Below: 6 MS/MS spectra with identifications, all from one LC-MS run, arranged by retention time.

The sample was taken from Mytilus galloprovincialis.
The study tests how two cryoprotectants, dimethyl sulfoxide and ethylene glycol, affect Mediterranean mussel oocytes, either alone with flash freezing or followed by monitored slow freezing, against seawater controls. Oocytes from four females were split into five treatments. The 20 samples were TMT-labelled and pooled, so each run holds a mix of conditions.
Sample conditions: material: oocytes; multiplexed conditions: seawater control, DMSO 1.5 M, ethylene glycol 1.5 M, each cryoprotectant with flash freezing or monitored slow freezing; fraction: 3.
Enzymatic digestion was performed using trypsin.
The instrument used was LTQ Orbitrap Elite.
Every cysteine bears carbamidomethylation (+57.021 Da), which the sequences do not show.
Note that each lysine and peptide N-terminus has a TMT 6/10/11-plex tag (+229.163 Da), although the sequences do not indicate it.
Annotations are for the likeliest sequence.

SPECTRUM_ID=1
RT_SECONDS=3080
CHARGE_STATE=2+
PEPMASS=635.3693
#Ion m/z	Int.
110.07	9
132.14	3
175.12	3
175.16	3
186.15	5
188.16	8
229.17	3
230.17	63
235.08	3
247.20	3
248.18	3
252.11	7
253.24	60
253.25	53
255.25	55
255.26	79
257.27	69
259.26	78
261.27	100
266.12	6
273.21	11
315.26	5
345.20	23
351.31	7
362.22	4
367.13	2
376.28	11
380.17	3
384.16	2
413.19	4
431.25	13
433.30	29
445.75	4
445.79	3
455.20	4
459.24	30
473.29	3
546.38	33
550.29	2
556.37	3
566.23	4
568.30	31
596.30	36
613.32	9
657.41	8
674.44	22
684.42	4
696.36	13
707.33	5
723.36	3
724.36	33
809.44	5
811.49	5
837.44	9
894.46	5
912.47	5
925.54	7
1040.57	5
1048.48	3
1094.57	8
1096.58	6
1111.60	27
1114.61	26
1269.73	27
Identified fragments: y1+ +K = 376.28 | y2+ +G = 433.30 | y3+ +L = 546.38 | y4+ +Q = 674.44 | y5+ +H = 811.49 | y6+ +N = 925.54 | b1+ +D = 345.20 | b2+ +N = 459.24 | b3+ +H = 596.30 | b4+ +Q = 724.36 | b5+ +L = 837.44 | b6+ +G = 894.46 | y4-NH3+ = 657.41 | b4-NH3+ = 707.33 | a2+ = 431.25 | a3+ = 568.30 | a4+ = 696.36 | precursor+ = 1269.73 | NHQ internal = 380.17 | immonium H = 110.07 | cleaved tag = 230.17
Candidates:
1) DNHQLGK	99%

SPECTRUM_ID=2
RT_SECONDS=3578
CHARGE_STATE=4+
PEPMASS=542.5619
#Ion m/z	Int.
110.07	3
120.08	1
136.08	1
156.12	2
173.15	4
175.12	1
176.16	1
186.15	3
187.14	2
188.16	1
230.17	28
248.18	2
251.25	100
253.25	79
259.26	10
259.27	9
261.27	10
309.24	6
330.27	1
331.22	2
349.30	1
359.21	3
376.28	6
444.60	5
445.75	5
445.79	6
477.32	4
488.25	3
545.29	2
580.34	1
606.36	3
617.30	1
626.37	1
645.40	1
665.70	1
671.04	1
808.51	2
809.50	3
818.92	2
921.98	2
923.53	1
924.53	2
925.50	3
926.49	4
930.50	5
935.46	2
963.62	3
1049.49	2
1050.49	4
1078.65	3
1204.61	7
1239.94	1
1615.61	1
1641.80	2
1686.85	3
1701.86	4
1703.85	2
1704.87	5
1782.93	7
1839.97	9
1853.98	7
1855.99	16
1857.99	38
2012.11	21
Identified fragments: y1+ +K = 376.28 | y2+ +T = 477.32 | y3+ +E = 606.36 | y4+ +K = 963.62 | y5+ +D = 1078.65 | b1+ +E = 359.21 | b2+ +E = 488.25 | b3+ +E = 617.30 | b5++ +KD = 545.29 | b6+ +D = 1204.61 | a1+ = 331.22 | cleaved tag = 230.17
Candidates:
1) EEEKDDKETK	90%

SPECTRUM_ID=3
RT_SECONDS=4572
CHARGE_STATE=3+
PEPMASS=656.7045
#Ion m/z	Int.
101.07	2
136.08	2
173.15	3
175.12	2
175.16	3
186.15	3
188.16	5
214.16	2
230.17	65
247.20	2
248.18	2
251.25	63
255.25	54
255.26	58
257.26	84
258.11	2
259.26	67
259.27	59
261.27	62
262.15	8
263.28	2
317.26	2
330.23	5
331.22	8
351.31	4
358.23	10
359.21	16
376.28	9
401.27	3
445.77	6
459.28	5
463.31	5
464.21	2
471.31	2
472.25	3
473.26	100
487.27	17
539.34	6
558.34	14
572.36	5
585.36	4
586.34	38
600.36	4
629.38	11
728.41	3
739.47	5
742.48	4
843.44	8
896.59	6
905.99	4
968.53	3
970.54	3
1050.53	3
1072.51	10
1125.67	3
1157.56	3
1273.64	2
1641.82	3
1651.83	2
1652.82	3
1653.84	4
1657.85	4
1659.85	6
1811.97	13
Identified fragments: y1+ +K = 376.28 | y2+ +Y = 539.34 | y3+ +K = 896.59 | y5+ +ND = 1125.67 | b1+ +E = 359.21 | b2+ +Q = 487.27 | b3+ +I = 600.36 | b4+ +Q = 728.41 | b5+ +D = 843.44 | b7+ +ND = 1072.51 | a1+ = 331.22 | a2+ = 459.28 | a3+ = 572.36 | immonium Q = 101.07 | immonium Y = 136.08 | cleaved tag = 230.17
Candidates:
1) EQIQDNDKYK	90%

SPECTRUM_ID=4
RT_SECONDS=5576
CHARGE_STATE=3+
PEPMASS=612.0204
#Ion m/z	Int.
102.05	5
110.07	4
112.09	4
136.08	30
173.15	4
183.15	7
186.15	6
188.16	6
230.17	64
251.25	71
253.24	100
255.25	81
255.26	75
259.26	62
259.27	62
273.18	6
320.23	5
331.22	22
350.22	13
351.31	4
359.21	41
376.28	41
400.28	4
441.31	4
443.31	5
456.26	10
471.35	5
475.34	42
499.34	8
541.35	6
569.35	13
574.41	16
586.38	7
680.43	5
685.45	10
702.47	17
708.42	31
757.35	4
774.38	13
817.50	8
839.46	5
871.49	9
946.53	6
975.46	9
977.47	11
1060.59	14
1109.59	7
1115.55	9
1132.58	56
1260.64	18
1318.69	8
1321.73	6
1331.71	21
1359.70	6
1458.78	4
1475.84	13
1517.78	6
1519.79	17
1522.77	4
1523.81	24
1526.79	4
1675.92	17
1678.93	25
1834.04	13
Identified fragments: y1+ +K = 376.28 | y2+ +V = 475.34 | y3+ +V = 574.41 | y4+ +Q = 702.47 | y5+ +D = 817.50 | y6+ +E = 946.53 | y10+ = 1475.84 | b1+ +E = 359.21 | b2+ +P = 456.26 | b3+ +L = 569.35 | b7+ = 1132.58 | b8+ +Q = 1260.64 | b9+ +V = 1359.70 | b10+ +V = 1458.78 | y4-NH3+ = 685.45 | b4-NH3+ = 708.42 | b5-NH3+ = 871.49 | b7-NH3+ = 1115.55 | a1+ = 331.22 | a3+ = 541.35 | a9+ = 1331.71 | precursor+ = 1834.04 | PLRYED internal = 774.38 | immonium E = 102.05 | immonium R-NH3 = 112.09 | immonium Y = 136.08 | cleaved tag = 230.17
Candidates:
1) EPLRYEDQVVK	99%

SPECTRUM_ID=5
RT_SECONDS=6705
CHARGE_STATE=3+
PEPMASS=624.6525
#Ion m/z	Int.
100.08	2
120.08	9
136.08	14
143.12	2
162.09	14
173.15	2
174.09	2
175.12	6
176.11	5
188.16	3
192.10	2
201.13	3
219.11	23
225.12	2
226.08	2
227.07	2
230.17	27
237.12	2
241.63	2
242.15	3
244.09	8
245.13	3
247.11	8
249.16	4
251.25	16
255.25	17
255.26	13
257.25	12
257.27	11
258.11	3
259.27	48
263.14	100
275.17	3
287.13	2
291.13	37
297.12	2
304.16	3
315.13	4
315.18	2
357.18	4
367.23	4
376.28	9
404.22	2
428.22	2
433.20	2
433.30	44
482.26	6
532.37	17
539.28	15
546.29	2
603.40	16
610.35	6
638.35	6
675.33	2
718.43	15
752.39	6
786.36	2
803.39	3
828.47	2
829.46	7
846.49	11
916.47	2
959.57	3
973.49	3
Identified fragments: y1+ +R = 175.12 | y2+ +E = 304.16 | y3+ +E = 433.20 | y4+ +L = 546.29 | y5+ +E = 675.33 | y6+ +Q = 803.39 | y7+ +I = 916.47 | y8+ +G = 973.49 | b1+ +H = 367.23 | b2+ +D = 482.26 | b2++ = 241.63 | b3+ +G = 539.28 | b4+ +V = 638.35 | b5+ +N = 752.39 | y2-NH3+ = 287.13 | y6-NH3+ = 786.36 | a4+ = 610.35 | immonium F = 120.08 | cleaved tag = 230.17
Candidates:
1) HDGVNFGIQELEER	90%

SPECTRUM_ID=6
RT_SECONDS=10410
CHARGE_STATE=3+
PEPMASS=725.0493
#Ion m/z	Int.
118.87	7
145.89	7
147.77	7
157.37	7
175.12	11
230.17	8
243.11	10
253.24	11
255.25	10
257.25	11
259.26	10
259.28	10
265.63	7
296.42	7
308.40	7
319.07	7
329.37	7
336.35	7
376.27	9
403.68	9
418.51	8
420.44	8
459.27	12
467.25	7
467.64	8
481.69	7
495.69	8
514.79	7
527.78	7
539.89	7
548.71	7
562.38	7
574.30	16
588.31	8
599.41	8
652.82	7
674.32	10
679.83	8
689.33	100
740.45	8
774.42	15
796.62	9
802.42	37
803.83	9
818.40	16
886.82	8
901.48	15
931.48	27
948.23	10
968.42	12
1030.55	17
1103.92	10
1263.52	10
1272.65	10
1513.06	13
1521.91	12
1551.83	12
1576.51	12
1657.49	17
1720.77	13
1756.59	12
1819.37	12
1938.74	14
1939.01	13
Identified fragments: y1+ +R = 175.12 | y4+ +GLN = 459.27 | y5+ +E = 588.31 | y7+ +TE = 818.40 | y8+ +L = 931.48 | y9+ +V = 1030.55 | y11+ +NQ = 1272.65 | b4+ = 574.30 | b5+ +D = 689.33 | b6+ +L = 802.42 | b7+ +V = 901.48 | a6+ = 774.42 | cleaved tag = 230.17
Candidates:
1) GSAEDLVNQVLTEEGLNR	99%